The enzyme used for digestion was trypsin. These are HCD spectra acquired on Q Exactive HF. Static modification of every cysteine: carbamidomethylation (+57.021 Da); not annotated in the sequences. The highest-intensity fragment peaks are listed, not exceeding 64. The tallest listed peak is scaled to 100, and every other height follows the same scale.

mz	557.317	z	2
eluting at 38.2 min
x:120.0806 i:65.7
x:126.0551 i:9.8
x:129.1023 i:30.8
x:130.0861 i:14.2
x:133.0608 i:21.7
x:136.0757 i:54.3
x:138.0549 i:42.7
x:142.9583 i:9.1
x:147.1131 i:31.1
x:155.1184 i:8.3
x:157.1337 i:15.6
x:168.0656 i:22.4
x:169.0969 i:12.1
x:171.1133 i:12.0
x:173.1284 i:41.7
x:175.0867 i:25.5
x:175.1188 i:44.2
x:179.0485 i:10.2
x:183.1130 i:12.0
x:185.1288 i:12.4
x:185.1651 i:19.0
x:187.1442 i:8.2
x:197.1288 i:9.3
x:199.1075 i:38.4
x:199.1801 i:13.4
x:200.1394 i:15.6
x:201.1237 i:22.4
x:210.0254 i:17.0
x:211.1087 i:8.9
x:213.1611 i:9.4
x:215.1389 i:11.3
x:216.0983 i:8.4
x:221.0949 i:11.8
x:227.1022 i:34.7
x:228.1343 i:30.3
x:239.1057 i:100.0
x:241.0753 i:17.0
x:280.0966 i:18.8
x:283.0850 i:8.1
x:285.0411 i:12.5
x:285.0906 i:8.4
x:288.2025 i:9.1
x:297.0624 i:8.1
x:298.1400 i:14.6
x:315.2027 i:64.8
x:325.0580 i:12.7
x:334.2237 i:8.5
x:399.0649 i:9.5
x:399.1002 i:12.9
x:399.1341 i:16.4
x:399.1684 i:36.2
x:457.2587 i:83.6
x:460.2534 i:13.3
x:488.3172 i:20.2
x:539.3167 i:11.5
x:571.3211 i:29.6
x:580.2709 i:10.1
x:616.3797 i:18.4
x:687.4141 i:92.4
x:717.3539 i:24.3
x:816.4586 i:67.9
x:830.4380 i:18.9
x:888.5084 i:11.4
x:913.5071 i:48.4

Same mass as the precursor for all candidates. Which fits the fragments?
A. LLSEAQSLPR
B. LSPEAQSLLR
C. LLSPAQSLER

Choice B, LSPEAQSLLR. b and y ions with a match: 1 for A, 9 for B and 1 for C.

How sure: very high
Annotation:
175.1188: y1
288.2025: y2
488.3172: y4
616.3797: y5
687.4141: y6
816.4586: y7
913.5071: y8
457.2587: y8^2
201.1237: b2
183.1130: b2-18
173.1284: a2
298.1400: internal PEA